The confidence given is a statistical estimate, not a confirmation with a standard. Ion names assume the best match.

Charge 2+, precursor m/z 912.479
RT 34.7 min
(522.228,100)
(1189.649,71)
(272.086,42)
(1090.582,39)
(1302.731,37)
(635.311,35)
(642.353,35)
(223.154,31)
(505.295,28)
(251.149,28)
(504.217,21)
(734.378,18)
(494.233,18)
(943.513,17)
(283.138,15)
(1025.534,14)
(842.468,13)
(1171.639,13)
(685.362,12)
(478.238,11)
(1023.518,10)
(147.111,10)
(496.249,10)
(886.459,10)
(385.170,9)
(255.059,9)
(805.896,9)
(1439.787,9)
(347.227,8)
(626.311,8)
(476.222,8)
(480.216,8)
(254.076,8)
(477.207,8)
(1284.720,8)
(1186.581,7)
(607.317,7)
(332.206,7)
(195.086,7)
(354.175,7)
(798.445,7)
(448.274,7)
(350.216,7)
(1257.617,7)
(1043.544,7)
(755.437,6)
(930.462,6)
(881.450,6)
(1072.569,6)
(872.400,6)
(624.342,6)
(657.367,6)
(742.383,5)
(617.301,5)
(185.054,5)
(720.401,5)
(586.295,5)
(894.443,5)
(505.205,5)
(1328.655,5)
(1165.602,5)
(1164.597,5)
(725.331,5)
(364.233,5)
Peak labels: {"y_1": 147.111, "y_3": 347.227, "y_4": 448.274, "y_5": 505.295, "y_6": 642.353, "y_7": 755.437, "y_8": 842.468, "y_9": 943.513, "y_10": 1090.582, "y_11": 1189.649, "y_12": 1302.731, "y_13": 1439.787, "y_13^2+": 720.401, "b_2": 272.086, "b_3": 385.170, "b_4": 522.228, "b_5": 635.311, "b_6": 734.378, "b_7": 881.450, "y_6-18": 624.342, "y_10-18": 1072.569, "y_11-18": 1171.639, "y_12-18": 1284.720, "b_2-18": 254.076, "b_2-17": 255.059, "b_4-18": 504.217, "b_4-17": 505.205, "b_5-18": 617.301, "b_10-18": 1164.597, "a_4": 494.233, "a_5": 607.317, "int HG": 195.086, "int LH-28": 223.154, "int LH": 251.149, "int HIV": 350.216, "int LHI": 364.233, "b_10-18 M+1": 1165.602}
Proposed sequence: [+42.0106]-DNLHIVFTSLHGTSIK
Certainty: more likely than not

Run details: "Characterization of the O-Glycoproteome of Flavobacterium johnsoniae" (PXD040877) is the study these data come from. Sample origin: Flavobacterium johnsoniae UW101. Experimental condition: strain: UW101; material: soluble fraction; extract: SDS-PAGE gel bands, trypsin digest. The peptides come from proteins digested with trypsin. Recorded on Orbitrap Fusion Lumos.